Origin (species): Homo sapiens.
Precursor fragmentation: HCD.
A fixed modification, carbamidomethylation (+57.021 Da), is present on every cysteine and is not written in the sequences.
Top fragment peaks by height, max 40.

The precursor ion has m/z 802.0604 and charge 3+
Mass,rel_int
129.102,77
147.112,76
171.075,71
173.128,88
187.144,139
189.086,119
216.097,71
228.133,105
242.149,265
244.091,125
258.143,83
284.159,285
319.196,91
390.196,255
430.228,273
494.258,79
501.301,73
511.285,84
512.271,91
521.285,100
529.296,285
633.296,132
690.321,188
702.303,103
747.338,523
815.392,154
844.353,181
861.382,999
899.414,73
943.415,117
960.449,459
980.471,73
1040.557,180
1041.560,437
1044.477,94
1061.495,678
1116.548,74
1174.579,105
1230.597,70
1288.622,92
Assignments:
  129.10 y1-H2O
  147.11 y1
  171.08 b2-H2O
  189.09 b2
  216.10 int(NE-CO)
  228.13 int(QV)
  242.15 int(LQ)
  244.09 int(NE)
  258.14 y2-H2O
  284.16 b3-H2O
  390.20 y3
  430.23 b4
  501.30 a5
  511.29 b5-H2O
  512.27 b5-NH3
  529.30 b5
  633.30 y5
  690.32 y6
  747.34 y7
  844.35 y8-NH3
  861.38 y8
  943.42 y9-NH3
  960.45 y9
  1044.48 y10-NH3
  1061.50 y10
  1116.55 b11
  1174.58 y11
  1230.60 b12
  1288.62 y12
Best candidate: STLQVSSGLNENLTVNGGGWNEK, 99%
Elemental formula: C101H162N30O38
Precursor error: -3.0 ppm
Share of listed intensity explained: 80%
Cleavages seen: 13 of 22
From protein: Protein LYRIC (MTDH, Q86UE4)
Taxon: Homo sapiens
Neutral mass: 2403.159 Da